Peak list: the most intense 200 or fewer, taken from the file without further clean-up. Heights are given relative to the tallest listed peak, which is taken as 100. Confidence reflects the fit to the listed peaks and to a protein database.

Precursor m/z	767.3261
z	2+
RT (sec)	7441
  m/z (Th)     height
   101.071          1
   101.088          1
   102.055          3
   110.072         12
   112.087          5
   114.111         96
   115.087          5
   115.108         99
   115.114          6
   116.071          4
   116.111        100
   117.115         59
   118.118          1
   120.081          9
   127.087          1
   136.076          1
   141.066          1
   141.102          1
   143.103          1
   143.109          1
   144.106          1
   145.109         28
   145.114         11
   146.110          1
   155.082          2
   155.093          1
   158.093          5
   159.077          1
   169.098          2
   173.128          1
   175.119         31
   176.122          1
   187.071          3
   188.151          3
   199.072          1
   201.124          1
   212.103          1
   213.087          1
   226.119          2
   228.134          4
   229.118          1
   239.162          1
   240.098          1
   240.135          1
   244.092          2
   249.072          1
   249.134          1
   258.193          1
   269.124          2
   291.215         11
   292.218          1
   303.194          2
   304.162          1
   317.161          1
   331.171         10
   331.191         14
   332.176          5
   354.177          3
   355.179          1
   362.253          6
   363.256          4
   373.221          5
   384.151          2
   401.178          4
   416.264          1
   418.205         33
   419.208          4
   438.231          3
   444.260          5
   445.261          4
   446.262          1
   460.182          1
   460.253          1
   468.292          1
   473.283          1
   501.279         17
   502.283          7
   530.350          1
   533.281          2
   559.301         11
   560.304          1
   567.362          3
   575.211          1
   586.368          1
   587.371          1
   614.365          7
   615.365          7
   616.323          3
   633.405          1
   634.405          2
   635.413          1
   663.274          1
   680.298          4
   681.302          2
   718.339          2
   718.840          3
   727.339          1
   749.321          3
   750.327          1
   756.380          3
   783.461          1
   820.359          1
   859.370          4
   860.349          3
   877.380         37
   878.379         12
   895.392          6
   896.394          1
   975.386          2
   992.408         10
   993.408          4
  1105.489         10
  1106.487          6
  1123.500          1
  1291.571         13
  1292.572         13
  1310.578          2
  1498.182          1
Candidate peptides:
1. [+144.1021]-WLDGAS[+79.9663]FDNER [near certain]
Mods: an iTRAQ 4-plex tag on the N-terminus and phosphorylation on S6; Elemental formula: C61[13C]3H93N17[15N]O24P; Matched intensity: 71%; Bonds covered: 7 of 10; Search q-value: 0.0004; Protein: E3 ubiquitin-protein ligase UBR5 (Ubr5, Q80TP3); Species: Mus musculus; Residues the ladder does not order: L2-D3, A5-S6, F7-D8
Assigned peaks: 102.06 [imm. E] | 112.09 [imm. R-NH3] | 114.11 [reporter] | 115.11 [reporter] | 115.11 [reporter] | 116.11 [reporter] | 117.12 [reporter] | 118.12 [reporter iso1] | 120.08 [imm. F] | 145.11 [whole tag] | 146.11 [whole tag iso1] | 158.09 [y1-NH3] | 175.12 [y1] | 176.12 [y1 iso1] | 201.12 [internal LD-CO] | 229.12 [internal LD] | 244.09 [internal NE] | 303.19 [a1] | 304.16 [y2] | 331.19 [b1] | 401.18 [y3-NH3] | 418.21 [y3] | 419.21 [y3 iso1] | 559.30 [b3] | 560.30 [b3 iso1] | 616.32 [b4] | 663.27 [y5-NH3] | 680.30 [y5] | 681.30 [y5 iso1] | 718.34 [p-H3PO4++] | 749.32 [y6-H3PO4] | 750.33 [y6-H3PO4 iso1] | 756.38 [b6-H3PO4] | 820.36 [y7-H3PO4] | 877.38 [y8-H3PO4] | 878.38 [y8-H3PO4 iso1] | 992.41 [y9-H3PO4] | 993.41 [y9-H3PO4 iso1] | 1105.49 [y10-H3PO4] | 1106.49 [y10-H3PO4 iso1]

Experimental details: Sample source (organism): Mus musculus. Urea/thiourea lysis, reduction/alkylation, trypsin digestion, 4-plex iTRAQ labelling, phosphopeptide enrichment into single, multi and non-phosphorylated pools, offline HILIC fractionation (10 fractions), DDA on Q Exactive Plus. Conditions of this sample: material: primary astrocytes; extract: singly phosphorylated peptides; fraction: 2. Digested with trypsin.